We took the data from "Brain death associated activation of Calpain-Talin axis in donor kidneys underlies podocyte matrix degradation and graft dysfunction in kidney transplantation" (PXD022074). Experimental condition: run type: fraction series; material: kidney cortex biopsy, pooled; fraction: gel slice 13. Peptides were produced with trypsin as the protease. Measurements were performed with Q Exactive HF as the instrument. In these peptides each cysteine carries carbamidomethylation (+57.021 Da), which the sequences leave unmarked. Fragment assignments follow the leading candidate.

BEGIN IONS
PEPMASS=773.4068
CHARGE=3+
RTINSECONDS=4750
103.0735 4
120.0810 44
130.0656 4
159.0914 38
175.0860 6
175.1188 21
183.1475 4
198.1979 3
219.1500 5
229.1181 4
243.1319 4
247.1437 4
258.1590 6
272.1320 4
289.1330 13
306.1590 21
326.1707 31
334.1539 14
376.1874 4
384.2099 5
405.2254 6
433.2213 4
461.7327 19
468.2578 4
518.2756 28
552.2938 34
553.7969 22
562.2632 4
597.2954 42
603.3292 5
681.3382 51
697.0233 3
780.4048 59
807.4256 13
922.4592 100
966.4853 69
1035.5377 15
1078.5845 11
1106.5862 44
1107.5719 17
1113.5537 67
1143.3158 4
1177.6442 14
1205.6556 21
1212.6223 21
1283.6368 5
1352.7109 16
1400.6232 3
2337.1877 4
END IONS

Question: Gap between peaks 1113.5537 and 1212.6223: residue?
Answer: A residue mass of 99.0684, that of valine (V), matches the observed gap of 99.0686.

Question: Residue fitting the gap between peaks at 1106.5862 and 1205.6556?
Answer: Difference 99.0694, in line with valine (V) (residue mass 99.0684).

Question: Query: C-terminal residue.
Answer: Arginine, symbol R.

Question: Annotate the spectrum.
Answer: y1 +R (175.1188), y2 +M (306.1590), y3 +V (405.2254), y4 +F (552.2938), y5 +E (681.3382), y6 +V (780.4048), y7 +W (966.4853), y8 +F (1113.5537), y9 +V (1212.6223), b2 +DR (272.1320), b4 +PV (468.2578), b5 +E (597.2954), b7 +PL (807.4256), b8 +D (922.4592), b8 2+ (461.7327), b9 +L (1035.5377), b9 2+ (518.2756), b10 +A (1106.5862), b10 2+ (553.7969), b11 +V (1205.6556), b11 2+ (603.3292), b12 +F (1352.7109), y2-NH3 (289.1330), a10 (1078.5845), internal-VF-CO (219.1500), internal-VE (229.1181), internal-VF (247.1437), internal-PVE (326.1707), internal-FW (334.1539), internal-VEF (376.1874), internal-VFW (433.2213), internal-FWVE (562.2632), F immonium (120.0810), W immonium (159.0914)

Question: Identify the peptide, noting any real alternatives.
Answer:
1. DRPVEPLDLAVFWVEFVMR, probability 0.99

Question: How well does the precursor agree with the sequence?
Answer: m/z (calc) = 773.4049; error = +2.4 ppm.

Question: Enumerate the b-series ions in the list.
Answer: b2, b4, b5, b7, b8, b9, b10, b11 and b12.

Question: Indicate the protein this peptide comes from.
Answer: UDP-glucuronosyltransferase 1A7 (UGT1A7, Q9HAW7), residues 446 to 464 (shared; other genes: 8).